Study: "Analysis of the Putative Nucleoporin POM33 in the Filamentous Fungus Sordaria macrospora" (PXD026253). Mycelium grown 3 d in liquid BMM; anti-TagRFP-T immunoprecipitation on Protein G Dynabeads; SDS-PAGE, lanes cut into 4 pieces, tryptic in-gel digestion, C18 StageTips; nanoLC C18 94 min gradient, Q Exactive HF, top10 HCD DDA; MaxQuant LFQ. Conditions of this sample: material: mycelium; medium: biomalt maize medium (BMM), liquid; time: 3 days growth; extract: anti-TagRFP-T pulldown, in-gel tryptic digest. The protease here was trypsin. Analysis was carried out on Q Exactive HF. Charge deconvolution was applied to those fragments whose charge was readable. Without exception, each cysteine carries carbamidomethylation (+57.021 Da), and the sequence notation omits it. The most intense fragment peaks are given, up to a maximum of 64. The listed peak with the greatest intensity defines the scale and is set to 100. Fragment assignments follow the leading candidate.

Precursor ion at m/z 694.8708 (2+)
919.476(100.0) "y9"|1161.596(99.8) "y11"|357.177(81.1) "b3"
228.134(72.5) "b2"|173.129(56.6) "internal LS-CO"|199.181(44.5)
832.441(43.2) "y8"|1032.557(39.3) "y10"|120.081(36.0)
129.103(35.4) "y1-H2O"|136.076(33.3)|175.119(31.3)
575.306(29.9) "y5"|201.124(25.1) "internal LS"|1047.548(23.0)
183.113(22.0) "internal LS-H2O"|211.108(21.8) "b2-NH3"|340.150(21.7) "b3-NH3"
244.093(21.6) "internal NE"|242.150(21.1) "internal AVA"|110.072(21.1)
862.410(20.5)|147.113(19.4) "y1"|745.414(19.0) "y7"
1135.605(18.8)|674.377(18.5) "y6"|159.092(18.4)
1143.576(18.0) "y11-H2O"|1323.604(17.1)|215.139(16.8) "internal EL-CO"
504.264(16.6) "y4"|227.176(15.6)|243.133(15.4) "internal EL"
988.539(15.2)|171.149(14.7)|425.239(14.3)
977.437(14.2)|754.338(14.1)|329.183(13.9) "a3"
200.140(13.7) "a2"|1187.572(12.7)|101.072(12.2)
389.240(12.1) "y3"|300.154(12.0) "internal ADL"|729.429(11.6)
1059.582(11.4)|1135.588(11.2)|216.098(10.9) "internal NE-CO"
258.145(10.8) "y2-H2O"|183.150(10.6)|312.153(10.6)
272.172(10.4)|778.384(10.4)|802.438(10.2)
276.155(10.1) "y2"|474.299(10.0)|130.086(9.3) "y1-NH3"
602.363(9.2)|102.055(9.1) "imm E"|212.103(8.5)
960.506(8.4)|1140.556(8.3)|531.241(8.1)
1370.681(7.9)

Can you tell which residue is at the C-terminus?
It is lysine (K).

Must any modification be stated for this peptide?
No modification to report.

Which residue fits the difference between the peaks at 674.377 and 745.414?
The gap amounts to 71.037; the matching residue is alanine (A) at residue mass 71.037.

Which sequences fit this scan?
LNELSSAVADLEK
Assignment confidence: 90%